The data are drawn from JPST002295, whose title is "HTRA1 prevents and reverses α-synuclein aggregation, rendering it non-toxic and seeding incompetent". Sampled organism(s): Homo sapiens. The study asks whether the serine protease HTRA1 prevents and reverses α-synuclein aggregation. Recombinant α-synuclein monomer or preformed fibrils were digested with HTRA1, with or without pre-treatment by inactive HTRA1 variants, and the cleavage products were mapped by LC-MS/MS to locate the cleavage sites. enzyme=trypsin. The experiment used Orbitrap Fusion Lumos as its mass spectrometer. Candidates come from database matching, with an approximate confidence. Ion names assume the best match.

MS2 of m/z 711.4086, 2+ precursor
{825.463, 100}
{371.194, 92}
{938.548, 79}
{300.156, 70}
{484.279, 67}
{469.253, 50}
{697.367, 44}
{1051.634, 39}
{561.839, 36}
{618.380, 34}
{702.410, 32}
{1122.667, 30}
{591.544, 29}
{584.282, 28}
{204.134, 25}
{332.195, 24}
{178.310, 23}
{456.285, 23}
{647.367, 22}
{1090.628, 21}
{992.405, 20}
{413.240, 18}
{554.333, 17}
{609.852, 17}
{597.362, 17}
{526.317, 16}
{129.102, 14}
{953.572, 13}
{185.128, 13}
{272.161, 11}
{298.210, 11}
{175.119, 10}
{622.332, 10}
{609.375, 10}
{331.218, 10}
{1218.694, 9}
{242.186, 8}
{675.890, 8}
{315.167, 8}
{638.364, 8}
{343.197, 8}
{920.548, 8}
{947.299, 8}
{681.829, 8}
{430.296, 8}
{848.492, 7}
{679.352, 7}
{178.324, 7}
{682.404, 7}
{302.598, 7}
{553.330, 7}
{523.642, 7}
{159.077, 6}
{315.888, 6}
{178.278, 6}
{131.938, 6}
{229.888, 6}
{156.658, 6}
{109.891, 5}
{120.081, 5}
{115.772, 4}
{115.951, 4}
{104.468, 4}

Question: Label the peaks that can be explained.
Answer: {"y2 +GK": 204.134, "y3 +Q": 332.195, "y4 +H": 469.253, "y5 +D": 584.282, "y6 +I": 697.367, "y7 +K": 825.463, "y7 2+": 413.240, "y8 +I": 938.548, "y9 +L": 1051.634, "y9 2+": 526.317, "y10 +A": 1122.667, "y10 2+": 561.839, "y11 2+ +I": 618.380, "y12 2+ +D": 675.890, "b3 +ADI": 300.156, "b4 +A": 371.194, "b5 +L": 484.279, "b6 +I": 597.362, "b9 +KID": 953.572, "b10 +H": 1090.628, "b11 +Q": 1218.694, "b11 2+": 609.852, "b12 2+ +G": 638.364, "y1-H2O": 129.102, "y3-NH3": 315.167, "y6-H2O": 679.352, "y8-H2O": 920.548, "y10-NH3 2+": 553.330, "y11-H2O 2+": 609.375, "a2": 159.077, "a3": 272.161, "a4": 343.197, "a5": 456.285, "p-H2O 2+": 702.410, "int IA": 185.128, "int IK": 242.186}

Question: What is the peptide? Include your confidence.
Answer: ADIALIKIDHQGK, 0.99

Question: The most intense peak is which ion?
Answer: Ion y7 is the peak at m/z 825.463: the last 7 residues (KIDHQGK), charge 1+.